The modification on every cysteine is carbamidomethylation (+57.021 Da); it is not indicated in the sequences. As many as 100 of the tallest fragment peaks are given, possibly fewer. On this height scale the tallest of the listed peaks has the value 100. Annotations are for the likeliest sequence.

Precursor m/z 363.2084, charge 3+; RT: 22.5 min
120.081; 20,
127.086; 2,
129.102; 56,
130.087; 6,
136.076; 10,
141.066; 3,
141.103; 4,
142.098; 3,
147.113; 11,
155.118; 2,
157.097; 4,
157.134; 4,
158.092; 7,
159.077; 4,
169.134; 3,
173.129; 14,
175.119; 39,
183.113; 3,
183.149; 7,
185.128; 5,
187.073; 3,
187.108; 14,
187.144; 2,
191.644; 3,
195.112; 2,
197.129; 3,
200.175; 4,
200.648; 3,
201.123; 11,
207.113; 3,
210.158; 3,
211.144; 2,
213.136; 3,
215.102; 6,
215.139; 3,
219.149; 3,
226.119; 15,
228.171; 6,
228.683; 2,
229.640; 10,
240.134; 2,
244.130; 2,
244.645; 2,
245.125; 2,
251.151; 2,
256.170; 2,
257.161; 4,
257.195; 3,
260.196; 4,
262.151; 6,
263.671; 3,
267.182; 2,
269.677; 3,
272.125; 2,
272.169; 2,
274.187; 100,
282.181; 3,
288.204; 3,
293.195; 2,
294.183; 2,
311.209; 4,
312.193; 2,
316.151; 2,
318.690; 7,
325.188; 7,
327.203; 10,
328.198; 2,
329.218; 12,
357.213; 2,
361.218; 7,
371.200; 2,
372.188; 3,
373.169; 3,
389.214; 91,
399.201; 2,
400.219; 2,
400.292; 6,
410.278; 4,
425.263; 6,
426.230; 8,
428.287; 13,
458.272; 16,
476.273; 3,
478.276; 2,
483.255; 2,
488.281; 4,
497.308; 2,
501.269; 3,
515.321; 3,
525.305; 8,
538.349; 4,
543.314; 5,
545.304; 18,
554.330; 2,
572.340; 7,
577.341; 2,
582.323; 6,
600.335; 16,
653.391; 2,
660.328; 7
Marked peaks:
- 175.12: y_1
- 274.19: y_2
- 389.21: y_3
- 195.11: y_3(2+)
- 488.28: y_4
- 244.65: y_4(2+)
- 545.30: y_5
- 660.33: y_6
- 228.17: b_2
- 329.22: b_3
- 428.29: b_4
- 543.31: b_5
- 600.34: b_6
- 158.09: y_1-NH3
- 257.16: y_2-NH3
- 371.20: y_3-H2O
- 372.19: y_3-NH3
- 210.16: b_2-H2O
- 211.14: b_2-NH3
- 311.21: b_3-H2O
- 312.19: b_3-NH3
- 410.28: b_4-H2O
- 525.31: b_5-H2O
- 582.32: b_6-H2O
- 200.18: a_2
- 400.29: a_4
- 515.32: a_5
- 572.34: a_6
- 129.10: int. GV-CO
- 157.10: int. GV
- 173.13: int. VT-CO
- 183.11: int. VT-H2O
- 187.11: int. VN[Deamidated]-CO
- 201.12: int. VT
- 215.10: int. VN[Deamidated]
- 272.13: int. VN[Deamidated]G
- 316.15: int. TVN[Deamidated]
- 373.17: int. TVN[Deamidated]G
Candidate peptides:
1. KVTVN[Deamidated]GVDVR (99%)
Share of listed intensity explained: 65%
Bond coverage: 8 of 9
Order taken from the database: K1-V2

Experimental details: Enzyme used for proteolysis: trypsin. How were the spectra acquired? On Q Exactive HF, using HCD.